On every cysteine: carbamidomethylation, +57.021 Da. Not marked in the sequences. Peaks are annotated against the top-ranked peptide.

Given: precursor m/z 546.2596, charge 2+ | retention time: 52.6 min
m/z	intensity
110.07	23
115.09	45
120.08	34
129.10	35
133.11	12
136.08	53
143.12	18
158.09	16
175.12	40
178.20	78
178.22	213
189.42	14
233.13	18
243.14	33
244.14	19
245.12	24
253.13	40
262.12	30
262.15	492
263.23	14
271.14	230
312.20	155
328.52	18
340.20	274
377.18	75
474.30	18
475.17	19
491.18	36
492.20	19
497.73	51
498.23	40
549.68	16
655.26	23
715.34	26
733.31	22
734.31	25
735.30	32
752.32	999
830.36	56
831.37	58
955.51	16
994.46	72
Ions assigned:
175.12,y(1) +R
262.15,y(2) +S
377.18,y(3) +D
492.20,y(4) +D
655.26,y(5) +Y
752.32,y(6) +P
994.46,y(7) +K(gg)
497.73,y(7)(2+)
340.20,b(2) +PK(gg)
715.34,b(5) +PYD
830.36,b(6) +D
158.09,y(1)-NH3
244.14,y(2)-H2O
245.12,y(2)-NH3
475.17,y(4)-NH3
734.31,y(6)-H2O
735.30,y(6)-NH3
312.20,a(2)
491.18,internal PYDD
136.08,immonium Y
831.37,b(6) isotope
Putative peptide: PK(gg)PYDDSR (firm, 99%)
Modifications: a diglycine remnant of ubiquitin on K2
Chemical formula: C46H70N14O17
Explained intensity: 73%
Backbone bonds with an ion: 7 of 7
Organism: Homo sapiens

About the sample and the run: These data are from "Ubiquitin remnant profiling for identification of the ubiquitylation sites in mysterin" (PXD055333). Sample origin: Homo sapiens. The sample: strain: HEK293T; material: cells; genotype: mysterin ATPase mutant (K2426A/K2775A) overexpression; extract: K-ε-GG ubiquitin remnant peptide enrichment. The digesting enzyme was trypsin. Spectra were acquired by HCD fragmentation; the instrument was Orbitrap Fusion Lumos.